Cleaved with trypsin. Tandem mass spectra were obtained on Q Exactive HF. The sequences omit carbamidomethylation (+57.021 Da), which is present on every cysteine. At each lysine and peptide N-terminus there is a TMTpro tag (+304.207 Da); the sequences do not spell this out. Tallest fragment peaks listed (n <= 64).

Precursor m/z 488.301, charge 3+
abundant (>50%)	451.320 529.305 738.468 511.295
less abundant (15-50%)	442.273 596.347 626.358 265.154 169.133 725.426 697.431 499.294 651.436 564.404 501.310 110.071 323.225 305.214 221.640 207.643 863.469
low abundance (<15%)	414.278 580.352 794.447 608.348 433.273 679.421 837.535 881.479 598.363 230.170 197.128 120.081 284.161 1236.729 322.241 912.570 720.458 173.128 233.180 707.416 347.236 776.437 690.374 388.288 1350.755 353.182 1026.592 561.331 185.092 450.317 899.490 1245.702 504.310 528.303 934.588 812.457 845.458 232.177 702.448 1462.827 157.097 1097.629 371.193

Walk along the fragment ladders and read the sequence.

The precursor ion at m/z 488.301 carries charge 3+, so its neutral mass is 1461.881 Da.

Take water plus a proton (19.018) as the start and read the y series from the C-terminus:
y1 451.320: +432.302 = K(+304.21)
y2 564.404: +113.084 = L/I
y3 651.436: +87.032 = S
y4 738.468: +87.032 = S
y5 837.535: +99.067 = V
y6 934.588: +97.053 = P
Final y -> MH+: 528.30 = tentatively H + S, after taking off the terminal +304.21, order unknown

From the N-terminus, the b series, with one proton (1.007) as its origin:
b1 442.273: +441.266 = H with the terminal +304.21
b2 529.305: +87.032 = S
b3 626.358: +97.053 = P
b4 725.426: +99.068 = V
b5 812.457: +87.031 = S
b6 899.490: +87.033 = S
Gap from the last b ion to MH+ - H2O: 545.39 = tentatively K(+304.21) + L/I, order unknown

Spectrum assigned to HSPVSSIK (calc. 1461.880 Da). Telling L from I takes more than these masses.

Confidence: secure, 99%
Ions assigned: 451.320 is y_1+ +K, 564.404 is y_2+ +I, 651.436 is y_3+ +S, 738.468 is y_4+ +S, 837.535 is y_5+ +V, 934.588 is y_6+ +P, 442.273 is b_1+ +H, 221.640 is b_1++, 529.305 is b_2+ +S, 265.154 is b_2++, 626.358 is b_3+ +P, 725.426 is b_4+ +V, 812.457 is b_5+ +S, 899.490 is b_6+ +S, 720.458 is y_4-H2O+, 511.295 is b_2-H2O+, 608.348 is b_3-H2O+, 707.416 is b_4-H2O+, 794.447 is b_5-H2O+, 881.479 is b_6-H2O+, 414.278 is a_1+, 501.310 is a_2+, 598.363 is a_3+, 697.431 is a_4+, 157.097 is SP-CO internal, 169.133 is PV-CO internal, 185.092 is SP internal, 197.128 is PV internal, 284.161 is SPV internal, 371.193 is SPVS internal, 110.071 is imm. H, 305.214 is intact tag